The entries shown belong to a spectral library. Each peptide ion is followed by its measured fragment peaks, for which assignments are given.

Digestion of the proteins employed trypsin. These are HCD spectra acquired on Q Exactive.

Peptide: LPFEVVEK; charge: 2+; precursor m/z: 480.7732
70.066	999	imm P
72.081	120	imm V
74.061	76	?
84.045	39	imm E-18
84.081	130	imm K-17
86.097	814	imm L/I
86.099	15	?
88.040	15	?
98.061	26	?
101.108	12	imm K
102.055	92	imm E
110.072	14	?
120.081	185	imm F
123.117	24	?
126.055	19	?
127.087	25	?
129.102	174	y(1)-18
130.086	135	y(1)-17
136.076	66	?
147.113	222	y(1)
155.081	14	?
171.149	18	int VV-28
173.128	14	?
175.119	39	?
183.149	164	a(2)
191.085	35	?
191.118	13	?
197.128	14	?
199.144	14	int VV
201.123	21	int EV-28
202.107	17	?
211.144	92	b(2)
217.134	229	int PF-28
219.080	22	?
219.115	18	?
229.118	49	int EV
240.134	27	?
245.128	111	int PF
249.123	25	int FE-28
258.145	84	y(2)-18
260.197	19	?
276.155	112	y(2)
277.118	70	int FE
310.177	15	int EVV-18
328.186	25	int EVV
374.171	138	int PFE
375.223	102	y(3)
376.186	81	int FEV
385.255	29	?
415.226	16	y(7)-18^2
424.231	707	y(7)^2
445.245	26	?
473.239	127	int PFEV
474.292	79	y(4)
475.258	20	int FEVV
505.227	15	?
544.312	15	?
572.308	41	int PFEVV
585.323	21	y(5)-18
603.335	147	y(5)
612.427	14	?
701.351	19	int PFEVVE
750.402	246	y(6)
847.456	118	y(7)
Conf.: confident, 99%

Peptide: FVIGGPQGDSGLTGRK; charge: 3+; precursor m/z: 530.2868
110.071	39	?
115.087	103	?
120.081	999	imm F
127.087	47	int GP-28
129.102	106	y(1)-18
130.086	56	y(1)-17
136.076	43	?
147.113	64	y(1)
155.081	45	int GP
169.133	28	?
171.113	42	int IG
172.108	30	y(3)-17^2
175.119	31	?
185.165	91	int VI-28
197.128	28	?
198.123	29	int PQ-28
209.139	29	?
212.103	57	int GGP
213.160	29	int VI
219.149	996	a(2)
226.118	212	int PQ
228.134	33	int IGG
229.129	93	?
235.118	34	?
237.134	47	?
247.144	374	b(2)
283.139	64	int GPQ
294.181	29	?
333.187	34	?
340.161	65	int GGPQ
342.213	44	b(3)-18
359.712	36	y(7)^2
360.235	99	?
377.734	37	?
398.166	63	int PQGD
455.188	32	?
461.283	156	y(4)
501.254	113	y(10)-17^2
509.767	38	y(10)^2
512.209	34	?
540.775	158	?
549.287	35	y(11)-18^2
549.783	46	y(11)-17^2
558.293	421	y(11)^2
574.366	40	y(5)
577.800	35	y(12)-18^2
586.804	266	y(12)^2
590.325	55	?
606.309	36	y(13)-18^2
606.804	62	y(13)-17^2
615.315	497	y(13)^2
631.388	109	y(6)
647.298	69	?
662.850	33	y(14)-18^2
671.856	364	y(14)^2
718.420	305	y(7)
754.455	28	?
762.372	65	?
798.404	39	?
833.446	107	y(8)
890.468	449	y(9)
1001.503	41	y(10)-17
1018.528	103	y(10)
1229.622	53	b(13)
Conf.: confident, 99%

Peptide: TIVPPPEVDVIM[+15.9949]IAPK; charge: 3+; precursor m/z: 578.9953
126.055	73	?
129.102	77	y(1)-18
130.086	42	y(1)-17
143.118	42	?
147.113	104	y(1)
169.133	93	?
175.119	70	?
180.102	41	?
183.149	72	?
185.165	48	?
187.107	96	int VD-28
187.144	999	a(2)
195.113	110	int PP
197.128	93	b(2)-18
199.107	52	int PE-28
211.144	89	?
215.103	98	int VD
215.139	591	b(2)
226.155	89	y(2)-18
227.102	134	int PE
244.165	535	y(2)
261.126	118	int IM[+15.9949]
314.207	83	b(3)
315.202	180	y(3)
324.155	113	int PPE
332.163	67	int M[+15.9949]IA
374.210	60	int IM[+15.9949]I
393.212	42	?
411.260	100	b(4)
421.207	395	int PPPE
423.222	53	int PPEV
427.219	58	?
428.285	72	y(4)
436.197	82	?
441.197	60	int PEVD
445.248	42	int IM[+15.9949]IA
475.221	62	int DVIM[+15.9949]
508.312	88	b(5)
511.323	83	y(5)-64
520.276	101	int PPPEV
526.286	39	?
538.250	94	int PPEVD
549.281	87	?
575.322	126	y(5)
586.338	51	?
624.407	99	y(6)-64
630.864	78	y(12)-64^2
635.302	266	int PPPEVD
662.861	114	y(12)^2
664.307	162	?
688.405	206	y(6)
694.375	49	?
711.388	71	y(13)^2
733.405	45	?
734.366	53	?
734.411	63	b(7)
763.376	52	?
787.473	65	y(7)
832.476	39	?
833.489	46	?
838.501	89	y(8)-64
847.452	61	?
902.499	98	y(8)
946.565	43	?
Conf.: confident, 99%

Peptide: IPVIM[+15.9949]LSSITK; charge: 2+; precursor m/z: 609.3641
86.097	999	imm L/I
87.056	23	?
98.060	24	?
101.071	26	?
102.055	30	?
104.053	20	imm M
110.071	82	?
120.081	135	?
126.055	19	?
129.102	240	y(1)-18
130.065	19	?
130.086	103	y(1)-17
136.076	88	?
143.118	21	?
147.113	150	y(1)
155.081	21	?
157.097	32	?
159.091	26	?
169.133	359	int PV-28
175.119	71	?
180.102	20	?
183.149	142	a(2)
185.165	76	int VI-28
189.087	21	?
191.118	22	?
197.128	300	int PV
199.180	268	?
201.123	40	int LS
211.144	187	b(2)
212.103	20	?
213.159	33	int VI
217.082	28	?
227.175	73	?
230.150	41	y(2)-18
239.095	24	?
239.113	23	?
248.160	132	y(2)
261.126	56	int IM[+15.9949]
310.212	121	b(3)
355.070	34	?
395.301	18	?
448.277	28	y(4)
454.760	35	y(8)^2
457.247	42	int PVIM[+15.9949]
520.821	80	y(10)-64^2
535.308	55	y(5)
543.814	19	y(10)-18^2
552.820	397	y(10)^2
570.331	35	b(5)
648.392	77	y(6)
688.413	211	?
731.430	77	y(7)-64
732.378	26	?
795.427	99	y(7)
839.470	24	b(8)-18
844.513	135	y(8)-64
845.527	44	?
908.511	176	y(8)
943.580	62	y(9)-64
991.519	110	?
1007.580	86	y(9)
1040.635	40	y(10)-64
1061.547	19	?
1104.629	43	y(10)
Conf.: confident, 99%